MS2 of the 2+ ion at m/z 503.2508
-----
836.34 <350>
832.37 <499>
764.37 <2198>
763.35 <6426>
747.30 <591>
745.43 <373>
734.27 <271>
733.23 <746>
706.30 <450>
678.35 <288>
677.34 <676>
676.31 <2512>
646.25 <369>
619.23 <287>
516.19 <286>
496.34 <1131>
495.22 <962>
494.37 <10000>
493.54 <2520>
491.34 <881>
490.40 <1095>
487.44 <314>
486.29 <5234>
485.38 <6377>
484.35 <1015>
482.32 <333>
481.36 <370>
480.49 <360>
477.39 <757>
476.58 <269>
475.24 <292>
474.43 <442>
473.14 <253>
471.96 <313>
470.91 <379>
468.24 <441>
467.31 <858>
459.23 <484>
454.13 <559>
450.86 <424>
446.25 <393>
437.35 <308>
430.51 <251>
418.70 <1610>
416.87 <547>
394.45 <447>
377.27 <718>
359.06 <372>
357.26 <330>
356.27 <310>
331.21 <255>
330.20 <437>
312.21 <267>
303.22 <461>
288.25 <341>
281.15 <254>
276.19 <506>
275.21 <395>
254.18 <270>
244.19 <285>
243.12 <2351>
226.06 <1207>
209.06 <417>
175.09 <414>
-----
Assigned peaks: y_1+ at 175.09; b_2-NH3+ at 226.06; b_2+ at 243.12; y_2+ at 276.19; b_3-H2O+ at 312.21; b_3+ at 330.20; y_3+ at 377.27; y_4+ at 490.40; precursor-H2O++ at 494.37; b_5+ at 516.19; y_6+ at 676.31; y_6+ isotope at 677.34; y_7-H2O+ at 745.43; y_7+ at 763.35; y_7+ isotope at 764.37
Top candidate: NQSGELTTR (very strong, 99%)
PTMs: none; Chemical formula: C39H68N14O17; Bond coverage: 6 of 8; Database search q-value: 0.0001; Measured neutral mass: 1004.487 Da

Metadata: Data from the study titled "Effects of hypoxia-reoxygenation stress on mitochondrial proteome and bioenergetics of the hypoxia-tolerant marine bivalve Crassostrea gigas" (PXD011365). Sample source (organism): Magallana gigas. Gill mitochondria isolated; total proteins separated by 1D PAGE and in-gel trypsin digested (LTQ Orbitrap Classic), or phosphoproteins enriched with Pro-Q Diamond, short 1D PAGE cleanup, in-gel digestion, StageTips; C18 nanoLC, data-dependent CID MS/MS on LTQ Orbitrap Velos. Recorded for this sample: material: gill mitochondria; extract: phosphoprotein-enriched mitochondrial proteins. Proteolytic enzyme: trypsin. MS2 resolution: low (0.5 m/z tolerance).